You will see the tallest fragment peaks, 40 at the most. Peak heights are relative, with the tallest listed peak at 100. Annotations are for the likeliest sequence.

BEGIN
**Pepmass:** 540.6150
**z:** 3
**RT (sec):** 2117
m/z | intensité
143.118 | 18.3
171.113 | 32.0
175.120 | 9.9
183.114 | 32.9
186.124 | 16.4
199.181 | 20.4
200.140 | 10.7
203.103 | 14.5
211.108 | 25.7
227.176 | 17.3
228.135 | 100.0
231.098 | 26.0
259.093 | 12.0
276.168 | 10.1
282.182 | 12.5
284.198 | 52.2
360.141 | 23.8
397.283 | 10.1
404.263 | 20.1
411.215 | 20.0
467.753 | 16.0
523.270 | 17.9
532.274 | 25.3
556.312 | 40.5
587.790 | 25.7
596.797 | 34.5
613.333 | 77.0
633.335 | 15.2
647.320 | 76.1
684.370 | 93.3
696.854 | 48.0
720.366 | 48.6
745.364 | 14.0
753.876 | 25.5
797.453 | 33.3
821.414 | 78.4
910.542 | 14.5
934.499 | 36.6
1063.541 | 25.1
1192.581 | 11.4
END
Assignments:
- y1, 175.120
- a2, 200.140
- int(TE-CO), 203.103
- b2-NH3, 211.108
- b2, 228.135
- int(TE), 231.098
- int(EE), 259.093
- y2, 276.168
- int(TEE), 360.141
- y3, 404.263
- y7^2+, 411.215
- y8^2+, 467.753
- y9-H2O^2+, 523.270
- y9^2+, 532.274
- y10-H2O^2+, 587.790
- y10^2+, 596.797
- y5, 633.335
- y11^2+, 647.320
- y12^2+, 696.854
- y6, 720.366
- y13-NH3^2+, 745.364
- y13^2+, 753.876
- y7, 821.414
- y8, 934.499
- y9, 1063.541
- y10, 1192.581
Peptide call: LNVTEELTSNDKTR 99%
Modified residues: none; Formula: C66H114N20O27; Monoisotopic mass: 1618.8162 Da; Error: +4.3 ppm; Cleavages seen: 12 of 13; Source protein: Ornithine decarboxylase antizyme 1 (OAZ1, P54368); Residues: 101-114; Neutral mass: 1618.823 Da; Residues the ladder does not order: N10-D11

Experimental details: The sample was prepared from Homo sapiens. Protease: trypsin. Fragmentation | HCD.